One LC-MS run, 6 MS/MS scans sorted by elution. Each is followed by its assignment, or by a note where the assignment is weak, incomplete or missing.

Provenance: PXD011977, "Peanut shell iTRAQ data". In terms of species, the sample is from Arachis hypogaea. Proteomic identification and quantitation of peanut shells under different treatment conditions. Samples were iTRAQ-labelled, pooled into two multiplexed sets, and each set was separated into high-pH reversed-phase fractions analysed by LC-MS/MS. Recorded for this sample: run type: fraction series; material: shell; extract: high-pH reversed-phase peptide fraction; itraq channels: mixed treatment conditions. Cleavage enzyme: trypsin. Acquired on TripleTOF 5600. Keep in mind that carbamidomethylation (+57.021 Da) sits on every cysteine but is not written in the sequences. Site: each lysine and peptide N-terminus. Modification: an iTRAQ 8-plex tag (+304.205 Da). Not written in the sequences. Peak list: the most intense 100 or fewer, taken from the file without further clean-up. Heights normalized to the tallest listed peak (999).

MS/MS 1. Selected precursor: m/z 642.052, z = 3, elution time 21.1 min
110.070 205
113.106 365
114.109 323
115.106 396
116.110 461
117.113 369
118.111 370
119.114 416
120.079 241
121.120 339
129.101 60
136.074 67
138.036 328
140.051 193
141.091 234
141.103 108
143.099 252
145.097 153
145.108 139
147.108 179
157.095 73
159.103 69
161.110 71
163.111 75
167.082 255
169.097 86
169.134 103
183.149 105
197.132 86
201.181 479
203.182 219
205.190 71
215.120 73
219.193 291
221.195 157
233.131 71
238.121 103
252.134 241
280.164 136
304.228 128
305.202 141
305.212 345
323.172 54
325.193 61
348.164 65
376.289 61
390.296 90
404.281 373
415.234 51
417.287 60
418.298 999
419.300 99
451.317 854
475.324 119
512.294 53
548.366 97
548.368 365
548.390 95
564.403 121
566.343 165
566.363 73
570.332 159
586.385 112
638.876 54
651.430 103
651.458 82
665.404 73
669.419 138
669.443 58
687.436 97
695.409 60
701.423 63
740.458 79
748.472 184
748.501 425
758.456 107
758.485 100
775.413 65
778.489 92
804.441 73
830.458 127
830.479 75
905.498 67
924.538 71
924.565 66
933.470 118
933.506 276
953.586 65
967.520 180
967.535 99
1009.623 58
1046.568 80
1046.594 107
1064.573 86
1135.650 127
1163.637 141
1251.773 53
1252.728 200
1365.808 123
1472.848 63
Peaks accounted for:
m/z 451.317: y1+ +K
m/z 566.343: y2+ +D
m/z 665.404: y3+ +V
m/z 778.489: y4+ +L
m/z 404.281: b1+ +V
m/z 804.441: b5+
m/z 933.506: b6+ +E
m/z 1046.568: b7+ +L
m/z 1472.848: b11+
m/z 376.289: a1+
m/z 905.498: a6+
m/z 305.212: intact tag
m/z 113.106: reporter ion
m/z 114.109: reporter ion
m/z 115.106: reporter ion
m/z 116.110: reporter ion
m/z 117.113: reporter ion
m/z 118.111: reporter ion
m/z 119.114: reporter ion
m/z 121.120: reporter ion
Hits:
- VTNQGELVLVDK at M+1 (firm, 99%)
Formula: C71[13C]14H147N21[15N]2O26
Residues whose order the peaks leave open: T2-G5

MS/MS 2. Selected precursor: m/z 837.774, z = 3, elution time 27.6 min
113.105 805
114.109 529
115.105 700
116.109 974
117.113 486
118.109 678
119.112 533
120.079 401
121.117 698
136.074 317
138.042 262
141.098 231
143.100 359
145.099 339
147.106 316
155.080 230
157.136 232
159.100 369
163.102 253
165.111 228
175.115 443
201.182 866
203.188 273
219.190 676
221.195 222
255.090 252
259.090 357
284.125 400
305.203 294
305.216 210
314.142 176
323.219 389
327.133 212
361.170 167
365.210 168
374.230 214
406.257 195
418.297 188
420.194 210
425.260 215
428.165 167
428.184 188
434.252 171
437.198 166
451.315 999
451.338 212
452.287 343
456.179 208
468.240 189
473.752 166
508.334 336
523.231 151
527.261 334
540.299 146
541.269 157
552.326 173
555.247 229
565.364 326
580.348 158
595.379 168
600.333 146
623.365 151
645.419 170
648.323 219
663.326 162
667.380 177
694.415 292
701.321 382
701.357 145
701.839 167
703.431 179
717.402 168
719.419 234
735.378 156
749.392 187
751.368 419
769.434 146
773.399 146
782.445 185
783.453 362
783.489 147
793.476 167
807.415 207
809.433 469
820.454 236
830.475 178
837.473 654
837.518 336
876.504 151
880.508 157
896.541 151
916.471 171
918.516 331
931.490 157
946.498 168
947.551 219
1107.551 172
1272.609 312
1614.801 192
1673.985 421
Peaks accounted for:
m/z 451.315: y1+ +K
m/z 508.334: y2+ +G
m/z 305.203: y3++ +T
m/z 783.453: y5+ +SS
m/z 896.541: y6+ +L
m/z 782.445: y13++
m/z 452.287: b1+ +F
m/z 565.364: b2+ +L
m/z 694.415: b3+ +E
m/z 809.433: b4+ +D
m/z 946.498: b5+ +H
m/z 473.752: b5++
m/z 1272.609: b9+
m/z 701.321: b10++ +E
m/z 807.415: b12++ +VL
m/z 327.133: PGGD internal
m/z 305.216: intact tag
m/z 113.105: reporter ion
m/z 114.109: reporter ion
m/z 115.105: reporter ion
m/z 116.109: reporter ion
m/z 117.113: reporter ion
m/z 118.109: reporter ion
m/z 119.112: reporter ion
m/z 121.117: reporter ion
Hits:
- FLEDHPGGDEVLLSSTGK at M+2 (firm, 99%)
Formula: C97[13C]14H177N27[15N]2O36
Residues whose order the peaks leave open: P6-D9, V11-L12

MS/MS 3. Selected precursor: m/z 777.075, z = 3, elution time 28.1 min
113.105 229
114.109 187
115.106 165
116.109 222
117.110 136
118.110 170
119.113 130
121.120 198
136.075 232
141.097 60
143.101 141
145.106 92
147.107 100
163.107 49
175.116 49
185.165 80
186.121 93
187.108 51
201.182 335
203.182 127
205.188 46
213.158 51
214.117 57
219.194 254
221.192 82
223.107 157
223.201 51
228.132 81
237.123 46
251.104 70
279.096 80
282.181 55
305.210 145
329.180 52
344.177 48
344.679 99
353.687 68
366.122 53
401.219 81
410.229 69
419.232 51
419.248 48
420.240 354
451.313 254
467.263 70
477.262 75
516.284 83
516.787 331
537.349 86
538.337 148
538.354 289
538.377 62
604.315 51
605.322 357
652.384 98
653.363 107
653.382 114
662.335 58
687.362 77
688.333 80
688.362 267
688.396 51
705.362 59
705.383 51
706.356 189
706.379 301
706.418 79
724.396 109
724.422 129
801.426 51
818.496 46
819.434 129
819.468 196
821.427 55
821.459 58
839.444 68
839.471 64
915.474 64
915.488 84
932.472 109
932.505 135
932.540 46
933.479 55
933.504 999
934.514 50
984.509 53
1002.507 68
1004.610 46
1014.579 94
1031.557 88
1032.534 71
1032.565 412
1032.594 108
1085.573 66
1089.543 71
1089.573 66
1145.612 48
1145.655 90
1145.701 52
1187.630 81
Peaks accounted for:
m/z 451.313: y1+ +K
m/z 538.354: y2+ +S
m/z 706.418: y4+ +AN[Ammonia-loss]
m/z 821.427: y5+ +D
m/z 984.509: y6+ +Y
m/z 420.240: b1+ +D
m/z 477.262: b2+ +G
m/z 605.322: b3+ +Q
m/z 706.356: b4+ +T
m/z 819.468: b5+ +L
m/z 933.504: b6+ +N
m/z 1032.565: b7+ +V
m/z 1145.655: b8+ +L
m/z 688.396: y4-H2O+
m/z 688.362: b4-H2O+
m/z 915.488: b6-H2O+
m/z 329.180: TLN internal
m/z 136.075: imm. Y
m/z 113.105: reporter ion
m/z 114.109: reporter ion
m/z 115.106: reporter ion
m/z 116.109: reporter ion
m/z 117.110: reporter ion
m/z 118.110: reporter ion
m/z 119.113: reporter ion
m/z 121.120: reporter ion
m/z 934.514: b6+ M+1
Hits:
- DGQTLNVLVTYDAN[Ammonia-loss]SK (fair, 65%)

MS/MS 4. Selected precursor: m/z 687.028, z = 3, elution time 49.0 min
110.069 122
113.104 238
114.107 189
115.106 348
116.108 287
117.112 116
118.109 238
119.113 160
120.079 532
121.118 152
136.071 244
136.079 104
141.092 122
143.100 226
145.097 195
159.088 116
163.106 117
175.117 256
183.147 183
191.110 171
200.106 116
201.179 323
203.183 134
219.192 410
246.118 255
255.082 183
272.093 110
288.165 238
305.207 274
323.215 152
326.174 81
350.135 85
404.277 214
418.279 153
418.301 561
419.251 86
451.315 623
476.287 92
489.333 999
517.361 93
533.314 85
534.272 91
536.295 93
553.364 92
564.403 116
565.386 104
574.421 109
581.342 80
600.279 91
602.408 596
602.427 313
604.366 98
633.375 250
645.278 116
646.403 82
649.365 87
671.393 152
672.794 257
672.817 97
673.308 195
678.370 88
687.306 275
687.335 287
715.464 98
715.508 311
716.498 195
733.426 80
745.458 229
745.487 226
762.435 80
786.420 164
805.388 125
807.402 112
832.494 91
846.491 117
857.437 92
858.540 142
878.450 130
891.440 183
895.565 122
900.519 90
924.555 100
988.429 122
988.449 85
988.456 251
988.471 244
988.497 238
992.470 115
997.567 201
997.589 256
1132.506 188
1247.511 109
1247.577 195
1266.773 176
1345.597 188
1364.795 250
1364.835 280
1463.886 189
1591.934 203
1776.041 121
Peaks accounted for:
m/z 175.117: y1+ +R
m/z 600.279: y4+ +FYD
m/z 988.456: y8+
m/z 1132.506: y10+ +GS
m/z 1247.511: y11+ +N[Deamidated]
m/z 672.794: y12++ +P
m/z 418.301: b1+ +L
m/z 489.333: b2+ +A
m/z 602.427: b3+ +L
m/z 715.508: b4+ +L
m/z 574.421: a3+
m/z 326.174: LPN[Deamidated] internal
m/z 136.079: imm. Y
m/z 113.104: reporter ion
m/z 114.107: reporter ion
m/z 115.106: reporter ion
m/z 116.108: reporter ion
m/z 117.112: reporter ion
m/z 118.109: reporter ion
m/z 119.113: reporter ion
m/z 121.118: reporter ion
Hits:
- LALLPN[Deamidated]GSPSGFFYDR (good, 85%)
Formula: C89[13C]7H143N22[15N]O27
Residues whose order the peaks leave open: G7-S8, P9-F12, F13-D15

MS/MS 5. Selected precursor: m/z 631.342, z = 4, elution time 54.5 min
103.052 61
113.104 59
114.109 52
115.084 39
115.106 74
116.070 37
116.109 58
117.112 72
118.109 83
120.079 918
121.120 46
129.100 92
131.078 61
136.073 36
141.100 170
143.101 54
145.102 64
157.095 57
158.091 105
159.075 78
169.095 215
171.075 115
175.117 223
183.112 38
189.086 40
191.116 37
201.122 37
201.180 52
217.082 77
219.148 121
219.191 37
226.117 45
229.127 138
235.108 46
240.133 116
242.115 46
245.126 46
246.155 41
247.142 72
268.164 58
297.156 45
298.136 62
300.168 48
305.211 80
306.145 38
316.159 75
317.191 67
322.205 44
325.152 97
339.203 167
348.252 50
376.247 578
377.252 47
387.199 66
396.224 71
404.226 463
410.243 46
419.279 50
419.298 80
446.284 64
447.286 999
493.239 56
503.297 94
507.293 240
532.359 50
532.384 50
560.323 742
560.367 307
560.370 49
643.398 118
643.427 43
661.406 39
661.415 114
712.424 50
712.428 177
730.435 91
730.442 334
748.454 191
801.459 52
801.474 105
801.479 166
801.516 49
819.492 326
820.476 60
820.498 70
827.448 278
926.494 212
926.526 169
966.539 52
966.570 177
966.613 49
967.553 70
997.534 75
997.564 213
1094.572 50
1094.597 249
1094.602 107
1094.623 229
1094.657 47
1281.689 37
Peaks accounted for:
m/z 175.117: y1+ +R
m/z 246.155: y2+ +A
m/z 317.191: y3+ +A
m/z 404.226: y4+ +S
m/z 503.297: y5+ +V
m/z 560.323: y6+ +G
m/z 730.435: y8+ +GL
m/z 827.448: y9+ +N[Ammonia-loss]
m/z 926.494: y10+ +V
m/z 997.534: y11+ +A
m/z 1094.597: y12+ +P
m/z 376.247: b1+ +A
m/z 447.286: b2+ +A
m/z 560.370: b3+ +L
m/z 661.415: b4+ +T
m/z 748.454: b5+ +S
m/z 819.492: b6+ +A
m/z 966.570: b7+ +F
m/z 1281.689: b10+ +VTD
m/z 158.091: y1-NH3+
m/z 229.127: y2-NH3+
m/z 300.168: y3-NH3+
m/z 387.199: y4-NH3+
m/z 712.424: y8-H2O+
m/z 643.398: b4-H2O+
m/z 730.442: b5-H2O+
m/z 801.479: b6-H2O+
m/z 348.252: a1+
m/z 419.298: a2+
m/z 532.384: a3+
m/z 157.095: GV internal
m/z 159.075: SA internal
m/z 171.075: TS-H2O internal
m/z 183.112: VT-H2O internal
m/z 189.086: TS internal
m/z 201.122: VT internal
m/z 217.082: TD internal
m/z 219.148: FV-CO internal
m/z 247.142: FV internal
m/z 268.164: PAV internal
m/z 306.145: SAF internal
m/z 325.152: AVN[Ammonia-loss]G internal
m/z 305.211: intact tag
m/z 113.104: reporter ion
m/z 114.109: reporter ion
m/z 115.106: reporter ion
m/z 116.109: reporter ion
m/z 117.112: reporter ion
m/z 118.109: reporter ion
m/z 121.120: reporter ion
m/z 377.252: b1+ M+1
m/z 820.498: b6+ M+1
Hits:
- AALTSAFVTDFPAVN[Ammonia-loss]GLGVSAAR (fair, 70%)

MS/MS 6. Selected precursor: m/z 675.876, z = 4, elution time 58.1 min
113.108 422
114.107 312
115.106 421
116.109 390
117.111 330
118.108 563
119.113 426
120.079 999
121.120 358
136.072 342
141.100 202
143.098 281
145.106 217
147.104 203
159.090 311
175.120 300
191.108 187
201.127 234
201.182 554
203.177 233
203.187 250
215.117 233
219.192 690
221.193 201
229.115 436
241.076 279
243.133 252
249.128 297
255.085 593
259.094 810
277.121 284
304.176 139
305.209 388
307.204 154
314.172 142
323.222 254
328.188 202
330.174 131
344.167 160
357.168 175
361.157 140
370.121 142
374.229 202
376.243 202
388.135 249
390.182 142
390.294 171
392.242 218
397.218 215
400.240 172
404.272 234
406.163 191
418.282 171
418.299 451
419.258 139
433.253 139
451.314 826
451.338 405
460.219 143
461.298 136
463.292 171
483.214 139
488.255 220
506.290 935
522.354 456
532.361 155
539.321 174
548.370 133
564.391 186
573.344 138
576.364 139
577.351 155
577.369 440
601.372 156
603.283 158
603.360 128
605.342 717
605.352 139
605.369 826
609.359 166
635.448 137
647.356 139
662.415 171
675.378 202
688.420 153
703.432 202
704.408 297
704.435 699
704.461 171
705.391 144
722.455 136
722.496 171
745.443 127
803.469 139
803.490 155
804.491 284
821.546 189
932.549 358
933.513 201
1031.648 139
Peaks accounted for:
m/z 451.314: y1+ +K
m/z 522.354: y2+ +A
m/z 635.448: y3+ +L
m/z 821.546: y5+ +VS
m/z 392.242: b1+ +S
m/z 506.290: b2+ +N
m/z 605.352: b3+ +V
m/z 704.435: b4+ +V
m/z 803.490: b5+ +V
m/z 932.549: b6+ +E
m/z 704.461: y4-H2O+
m/z 577.369: a3+
m/z 113.108: reporter ion
m/z 114.107: reporter ion
m/z 115.106: reporter ion
m/z 116.109: reporter ion
m/z 117.111: reporter ion
m/z 118.108: reporter ion
m/z 119.113: reporter ion
m/z 121.120: reporter ion
m/z 804.491: b5+ M+1
Hits:
- SNVVVEVFEEEELAVSLAK at M+1 (firm, 99%)
Formula: C107[13C]14H199N27[15N]2O39
Residues whose order the peaks leave open: V7-A14, V15-S16